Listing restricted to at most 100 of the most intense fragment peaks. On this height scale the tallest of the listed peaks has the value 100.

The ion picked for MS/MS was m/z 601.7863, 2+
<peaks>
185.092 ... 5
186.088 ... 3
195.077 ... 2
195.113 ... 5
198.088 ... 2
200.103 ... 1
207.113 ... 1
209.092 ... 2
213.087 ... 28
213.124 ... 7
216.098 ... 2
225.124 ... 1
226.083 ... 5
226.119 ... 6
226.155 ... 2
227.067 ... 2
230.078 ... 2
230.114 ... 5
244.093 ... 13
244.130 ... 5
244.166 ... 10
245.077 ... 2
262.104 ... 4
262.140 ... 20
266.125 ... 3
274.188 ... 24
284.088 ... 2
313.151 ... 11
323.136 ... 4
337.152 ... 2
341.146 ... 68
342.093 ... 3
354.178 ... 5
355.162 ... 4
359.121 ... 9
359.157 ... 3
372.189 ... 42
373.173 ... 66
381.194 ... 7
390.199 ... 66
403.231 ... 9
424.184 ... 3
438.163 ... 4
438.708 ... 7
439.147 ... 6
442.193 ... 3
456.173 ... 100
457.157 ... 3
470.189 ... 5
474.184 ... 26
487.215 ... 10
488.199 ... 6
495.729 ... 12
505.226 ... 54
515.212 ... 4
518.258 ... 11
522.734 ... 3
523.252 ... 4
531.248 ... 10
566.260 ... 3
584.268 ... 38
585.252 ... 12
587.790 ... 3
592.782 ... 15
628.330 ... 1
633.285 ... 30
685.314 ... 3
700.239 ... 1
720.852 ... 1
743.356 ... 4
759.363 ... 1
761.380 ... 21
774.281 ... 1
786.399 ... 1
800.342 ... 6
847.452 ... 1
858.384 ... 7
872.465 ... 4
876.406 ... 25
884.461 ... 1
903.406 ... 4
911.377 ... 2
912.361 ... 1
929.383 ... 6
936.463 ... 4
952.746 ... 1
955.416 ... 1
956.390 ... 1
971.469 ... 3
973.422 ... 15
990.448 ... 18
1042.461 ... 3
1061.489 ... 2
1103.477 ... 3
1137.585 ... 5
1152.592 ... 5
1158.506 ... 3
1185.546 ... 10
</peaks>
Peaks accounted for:
b2-H2O: 195.11
b2: 213.12
y2: 274.19
int(DKD): 359.16
y6-H2O²⁺: 372.19
y6²⁺: 381.19
y3: 403.23
b4-H2O: 424.18
y7²⁺: 438.71
b4: 442.19
int(DKDD): 474.18
y8-NH3²⁺: 487.22
int(KDDE): 488.20
y8²⁺: 495.73
y4: 518.26
y9-NH3²⁺: 522.73
y9²⁺: 531.25
p-H2O²⁺: 592.78
y5: 633.29
b6: 685.31
y6: 761.38
b7: 800.34
y7: 876.41
b8-H2O: 911.38
b8-NH3: 912.36
b8: 929.38
y8-NH3: 973.42
y8: 990.45
y9: 1061.49
Interpretation: (fo)-IANDKDDEVR
Estimated confidence: medium, 75%
Other possibilities: anything else (very low, 25%)

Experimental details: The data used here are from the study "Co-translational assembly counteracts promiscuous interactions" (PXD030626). Origin (species): Saccharomyces cerevisiae. The sample: material: affinity pull-down eluate. Proteins were proteolysed with trypsin. MS/MS acquired on Orbitrap Fusion Lumos. The peak lists were processed by MaxQuant, which moves fragments of known charge to their 1+ m/z.